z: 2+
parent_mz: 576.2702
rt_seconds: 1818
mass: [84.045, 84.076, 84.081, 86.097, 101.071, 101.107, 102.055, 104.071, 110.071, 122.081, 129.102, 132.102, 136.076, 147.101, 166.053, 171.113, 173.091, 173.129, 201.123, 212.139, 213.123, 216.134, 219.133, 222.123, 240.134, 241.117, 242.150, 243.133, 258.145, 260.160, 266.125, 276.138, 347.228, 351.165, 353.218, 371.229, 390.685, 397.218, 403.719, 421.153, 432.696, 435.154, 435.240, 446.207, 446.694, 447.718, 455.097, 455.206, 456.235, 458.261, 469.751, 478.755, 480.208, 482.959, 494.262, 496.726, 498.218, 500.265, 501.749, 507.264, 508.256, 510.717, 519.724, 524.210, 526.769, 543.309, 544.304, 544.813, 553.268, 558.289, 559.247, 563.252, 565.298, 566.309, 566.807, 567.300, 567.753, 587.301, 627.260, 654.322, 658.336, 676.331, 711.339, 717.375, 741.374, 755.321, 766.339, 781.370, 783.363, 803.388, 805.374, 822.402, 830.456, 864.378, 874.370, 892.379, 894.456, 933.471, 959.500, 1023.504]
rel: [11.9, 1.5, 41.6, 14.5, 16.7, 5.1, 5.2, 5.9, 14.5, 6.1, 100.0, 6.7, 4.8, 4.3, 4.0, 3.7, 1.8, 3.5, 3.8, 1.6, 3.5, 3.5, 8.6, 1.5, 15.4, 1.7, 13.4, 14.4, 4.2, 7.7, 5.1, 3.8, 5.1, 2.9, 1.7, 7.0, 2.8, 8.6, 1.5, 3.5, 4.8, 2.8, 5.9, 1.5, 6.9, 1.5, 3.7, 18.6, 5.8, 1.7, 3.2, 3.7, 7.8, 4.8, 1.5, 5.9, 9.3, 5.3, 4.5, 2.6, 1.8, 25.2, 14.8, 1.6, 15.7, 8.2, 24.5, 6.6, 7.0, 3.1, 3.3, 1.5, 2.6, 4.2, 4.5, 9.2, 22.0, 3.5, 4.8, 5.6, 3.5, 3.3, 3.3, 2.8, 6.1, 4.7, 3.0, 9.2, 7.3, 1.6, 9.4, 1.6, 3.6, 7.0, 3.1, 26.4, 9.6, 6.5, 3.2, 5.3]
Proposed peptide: [-17.0265]-QEKEEQHQL
Probability correct: 0.99
Modified residues: cyclisation to pyroglutamate on the N-terminus
Molecular formula: C48H74N14O19
Monoisotopic mass: 1150.5255 Da
Precursor mass error: +0.3 ppm
Matched intensity: 40%
From protein: Eukaryotic translation initiation factor 3 subunit A (EIF3A, Q14152)
Location: 544-552
Peaks accounted for:
- a1, 84.045
- K-NH3 immonium, 84.081
- L/I immonium, 86.097
- Q immonium, 101.071
- K immonium, 101.107
- E immonium, 102.055
- H immonium, 110.071
- y1, 132.102
- y2-H2O, 242.150
- y2-NH3, 243.133
- y2, 260.160
- b3-H2O, 351.165
- y3, 397.218
- b7^2+, 446.694
- y7-NH3^2+, 447.718
- y7^2+, 456.235
- b4-H2O, 480.208
- b4, 498.218
- y4-H2O, 507.264
- y4-NH3, 508.256
- b8^2+, 510.717
- internal EEQH, 524.210
- p-NH3^2+, 567.753
- b5, 627.260
- y5, 654.322
- b6, 755.321
- y6-NH3, 766.339
- y6, 783.363
- b7-H2O, 874.370
- b7, 892.379
Probably co-isolated: KEISEAM[+15.9949]KSL/2 at m/z 576.30, with y2 219.133, b2 258.145, y3 347.228, b3 371.229, b4 458.261, y4 494.262, y5 565.298, b5 587.301, b6 658.336, b7 805.374, y8 894.456, b8 933.471, y9 1023.504

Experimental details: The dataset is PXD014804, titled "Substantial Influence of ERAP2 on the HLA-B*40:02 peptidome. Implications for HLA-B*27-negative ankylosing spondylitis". organism=Homo sapiens. The sample: strain: HMy2.C1R transfected with HLA-B*40:02; material: B lymphoblastoid cells; extract: HLA class I-bound peptides (W6/32 immunoaffinity, acid elution). No protease step here; the peptides were measured undigested. The fragmentation method was HCD, and the measurements were made on Q Exactive.